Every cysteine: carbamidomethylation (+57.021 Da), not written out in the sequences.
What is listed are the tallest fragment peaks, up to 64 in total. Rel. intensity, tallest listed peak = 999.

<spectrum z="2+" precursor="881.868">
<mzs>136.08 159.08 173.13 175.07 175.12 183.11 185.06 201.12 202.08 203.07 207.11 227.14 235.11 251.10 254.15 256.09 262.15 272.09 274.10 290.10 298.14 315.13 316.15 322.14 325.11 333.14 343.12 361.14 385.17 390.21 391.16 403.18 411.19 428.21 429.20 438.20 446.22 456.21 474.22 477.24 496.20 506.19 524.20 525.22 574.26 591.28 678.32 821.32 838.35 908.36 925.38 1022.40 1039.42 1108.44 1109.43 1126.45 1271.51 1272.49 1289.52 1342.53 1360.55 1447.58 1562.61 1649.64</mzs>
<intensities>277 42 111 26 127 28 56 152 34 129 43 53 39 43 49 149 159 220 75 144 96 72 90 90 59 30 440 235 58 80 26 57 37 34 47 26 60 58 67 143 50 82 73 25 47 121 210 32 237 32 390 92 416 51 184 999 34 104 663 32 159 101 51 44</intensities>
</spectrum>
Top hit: ISDSAYSNSCSNSQSR
Chance of being right: 0.99
PTMs: only the fixed ones
Molecular formula: C67H107N23O31S
Calculated monoisotopic mass: 1761.7224 Da
Bonds covered: 13 of 15
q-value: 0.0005
Precursor neutral mass: 1761.721 Da
Stretches of unproven order: N8-C10
Annotated peaks: [(175.12, "y1"), (262.15, "y2"), (390.21, "y3"), (477.24, "y4"), (591.28, "y5"), (678.32, "y6"), (1039.42, "y9"), (1126.45, "y10"), (1289.52, "y11"), (1360.55, "y12"), (1447.58, "y13"), (1562.61, "y14"), (1649.64, "y15"), (201.12, "b2"), (316.15, "b3"), (403.18, "b4"), (474.22, "b5"), (574.26, "y5-NH3"), (1022.40, "y9-NH3"), (1108.44, "y10-H2O"), (1109.43, "y10-NH3"), (1271.51, "y11-H2O"), (1272.49, "y11-NH3"), (183.11, "b2-H2O"), (298.14, "b3-H2O"), (385.17, "b4-H2O"), (456.21, "b5-H2O"), (821.32, "b8-NH3"), (908.36, "b9-NH3"), (173.13, "a2"), (446.22, "a5"), (159.08, "int. SA"), (175.07, "int. SD-CO"), (185.06, "int. SD-H2O"), (202.08, "int. SN"), (203.07, "int. SD"), (207.11, "int. AY-CO"), (235.11, "int. AY"), (251.10, "int. YS"), (256.09, "int. DSA-H2O"), (272.09, "int. SDS-H2O"), (274.10, "int. DSA"), (290.10, "int. SDS"), (322.14, "int. SAY"), (361.14, "int. SDSA"), (136.08, "Imm-Y")]

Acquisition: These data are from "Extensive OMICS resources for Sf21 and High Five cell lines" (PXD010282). The study's record names Spodoptera frugiperda and Trichoplusia ni. The sample: strain: Sf21; material: cells; extract: tryptic peptides, high pH reversed-phase prefractionated; method: MaxQuant Andromeda peak list, HCD FTMS. Enzyme: trypsin. Note that fragments of known charge are reported as if singly charged.